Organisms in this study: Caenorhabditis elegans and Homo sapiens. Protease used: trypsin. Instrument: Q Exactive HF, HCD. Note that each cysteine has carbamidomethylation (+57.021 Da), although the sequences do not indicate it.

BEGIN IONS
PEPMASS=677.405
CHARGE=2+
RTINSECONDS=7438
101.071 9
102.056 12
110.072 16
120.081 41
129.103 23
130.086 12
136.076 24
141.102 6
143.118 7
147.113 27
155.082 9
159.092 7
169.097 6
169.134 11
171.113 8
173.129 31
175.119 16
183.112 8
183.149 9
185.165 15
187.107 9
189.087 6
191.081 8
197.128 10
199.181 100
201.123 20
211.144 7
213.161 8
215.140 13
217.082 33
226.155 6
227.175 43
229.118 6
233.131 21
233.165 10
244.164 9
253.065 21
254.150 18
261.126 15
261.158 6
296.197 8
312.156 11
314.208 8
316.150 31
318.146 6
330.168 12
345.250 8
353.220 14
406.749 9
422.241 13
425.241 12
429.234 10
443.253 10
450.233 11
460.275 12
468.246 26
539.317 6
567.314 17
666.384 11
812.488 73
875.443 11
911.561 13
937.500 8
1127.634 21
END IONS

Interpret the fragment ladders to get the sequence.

The precursor at m/z 677.405 with charge 2+ has a neutral mass of 1352.795 Da.

y ions in order from the C-terminus, measured from water plus a proton (19.018):
y1 147.113: +128.095 = K
y3 345.250: +198.137 = tentatively V + V
y4 460.275: +115.025 = D
y? 812.488: +352.213 = a stretch that the mass alone does not identify
y? 911.561: +99.073 = V
y? 1127.634: +216.073 = possibly D + T, or E + S (order not shown)
Step from the last y ion to MH+: 226.17 = tentatively L/I + L/I

Starting from a proton (1.007), the b series reads from the N-terminus:
b2 227.175: +226.168 = tentatively L/I + L/I
b3 314.208: +87.033 = S
b4 443.253: +129.045 = E

Combined: [226.168 Da]SEV[352.213 Da]D[198.137 Da]K. These steps give only the mass of each gap.

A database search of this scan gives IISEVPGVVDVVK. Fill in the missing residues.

226.168: II, 226.168 by calculation
352.213: PGVV, 352.211 by calculation
198.137: VV, 198.137 by calculation
Whole peptide: calculated 1352.792 Da, measured 1352.795.

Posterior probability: 99%
Peak assignments: 102.056 = immonium E, 129.103 = y1-18, 130.086 = y1-17, 147.113 = y1, 199.181 = a2, 227.175 = b2, 254.150 = int. VPG, 296.197 = b3-18, 312.156 = int. ISE-18, 314.208 = b3, 316.150 = int. SEV, 330.168 = int. ISE, 345.250 = y3, 353.220 = int. VPGV, 406.749 = y8^2, 425.241 = b4-18, 429.234 = int. ISEV, 443.253 = b4, 460.275 = y4, 468.246 = int. PGVVD, 567.314 = int. PGVVDV, 812.488 = y8, 911.561 = y9, 1127.634 = y11